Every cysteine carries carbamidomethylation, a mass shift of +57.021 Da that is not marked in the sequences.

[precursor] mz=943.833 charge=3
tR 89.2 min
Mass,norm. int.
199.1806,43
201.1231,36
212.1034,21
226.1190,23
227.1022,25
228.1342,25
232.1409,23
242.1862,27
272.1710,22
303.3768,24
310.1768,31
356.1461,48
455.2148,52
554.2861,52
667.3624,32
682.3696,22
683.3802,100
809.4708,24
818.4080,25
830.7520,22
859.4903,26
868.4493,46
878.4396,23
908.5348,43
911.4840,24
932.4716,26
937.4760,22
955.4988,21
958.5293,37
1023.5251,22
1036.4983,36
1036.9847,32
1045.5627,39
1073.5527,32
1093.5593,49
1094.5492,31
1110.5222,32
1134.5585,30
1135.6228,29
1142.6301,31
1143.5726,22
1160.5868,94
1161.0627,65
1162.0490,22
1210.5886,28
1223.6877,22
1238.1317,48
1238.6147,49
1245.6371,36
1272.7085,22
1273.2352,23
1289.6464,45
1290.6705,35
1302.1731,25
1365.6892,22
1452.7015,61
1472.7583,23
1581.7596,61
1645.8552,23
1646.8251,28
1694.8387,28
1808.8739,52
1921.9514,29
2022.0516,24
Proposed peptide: LLKPEEVVINLEYESDFKPYLYK
Match confidence: 0.99
Elemental formula: C135H205N27O39
Backbone bonds with an ion: 14 of 22
Protein: Sacsin (SACS, Q9NZJ4)
Residues: 3805-3827
Taxon: Homo sapiens
Assignments: 199.1806 a2, 310.1768 y2, 356.1461 PEE internal, 455.2148 PEEV internal, 554.2861 PEEVV internal, 667.3624 PEEVVI internal, 683.3802 y5, 809.4708 b7, 868.4493 y21+++, 908.5348 b8, 958.5293 y7, 1073.5527 y8, 1143.5726 y9-NH3, 1160.5868 y9, 1238.1317 y20++, 1289.6464 y10, 1302.1731 y21++, 1452.7015 y11, 1581.7596 y12, 1694.8387 y13, 1808.8739 y14, 1921.9514 y15

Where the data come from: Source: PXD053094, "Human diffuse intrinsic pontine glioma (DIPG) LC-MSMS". The material is from Homo sapiens. Sample conditions: material: anti-Flag immunoprecipitate from whole-cell lysate; extract: Flag affinity pull-down, SDS-PAGE gel bands. Digestion was done with trypsin. For these measurements the instrument was Q Exactive HF and fragmentation was done by HCD.